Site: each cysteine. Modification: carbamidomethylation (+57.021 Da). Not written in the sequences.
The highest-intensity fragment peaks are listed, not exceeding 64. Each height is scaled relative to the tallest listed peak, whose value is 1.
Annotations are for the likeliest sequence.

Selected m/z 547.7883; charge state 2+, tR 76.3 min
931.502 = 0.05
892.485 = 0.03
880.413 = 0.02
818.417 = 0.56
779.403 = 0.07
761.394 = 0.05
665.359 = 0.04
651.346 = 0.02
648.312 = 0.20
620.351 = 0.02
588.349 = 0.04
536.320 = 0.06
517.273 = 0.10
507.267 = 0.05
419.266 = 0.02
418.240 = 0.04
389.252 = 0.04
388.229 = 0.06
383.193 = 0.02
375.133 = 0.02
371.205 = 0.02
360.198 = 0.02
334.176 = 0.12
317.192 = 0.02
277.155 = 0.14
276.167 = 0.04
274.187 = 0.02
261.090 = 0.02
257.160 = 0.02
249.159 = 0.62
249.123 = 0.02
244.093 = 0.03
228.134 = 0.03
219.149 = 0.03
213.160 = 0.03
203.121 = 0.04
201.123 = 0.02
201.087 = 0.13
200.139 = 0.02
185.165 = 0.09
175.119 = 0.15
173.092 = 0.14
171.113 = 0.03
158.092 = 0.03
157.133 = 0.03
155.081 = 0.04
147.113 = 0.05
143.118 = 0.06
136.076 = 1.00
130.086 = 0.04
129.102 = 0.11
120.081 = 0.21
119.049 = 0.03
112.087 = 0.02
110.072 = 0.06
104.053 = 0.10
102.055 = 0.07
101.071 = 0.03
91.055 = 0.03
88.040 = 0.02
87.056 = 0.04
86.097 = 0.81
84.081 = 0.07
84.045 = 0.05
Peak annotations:
175.12 y1 +R
274.19 y2 +V
388.23 y3 +N
517.27 y4 +E
648.31 y5 +M
761.39 y6 +L
818.42 y7 +G
931.50 y8 +L
277.16 b2 +YL
334.18 b3 +G
158.09 y1-NH3
257.16 y2-NH3
371.21 y3-NH3
249.16 a2
143.12 int. LG-CO
171.11 int. LG
244.09 int. EN
261.09 int. ME
375.13 int. MEN
84.05 imm E-H2O
86.10 imm L/I
87.06 imm N
102.06 imm E
104.05 imm M
112.09 imm R-NH3
136.08 imm Y
Top candidate: YLGLMENVR (0.99)
Modifications: none; Molecular formula: C48H79N13O14S; Calculated mass: 1093.5590 Da; Precursor error: +2.8 ppm; Matched intensity: 71%; Cleavages seen: 8 of 8; Taxon: Dicentrarchus labrax

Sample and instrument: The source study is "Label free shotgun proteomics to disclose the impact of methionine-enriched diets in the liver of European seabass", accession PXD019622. The sample comes from Dicentrarchus labrax. Conditions of this sample: material: liver; time: 85 days of feeding. enzyme=trypsin. Acquisition instrument: Q Exactive.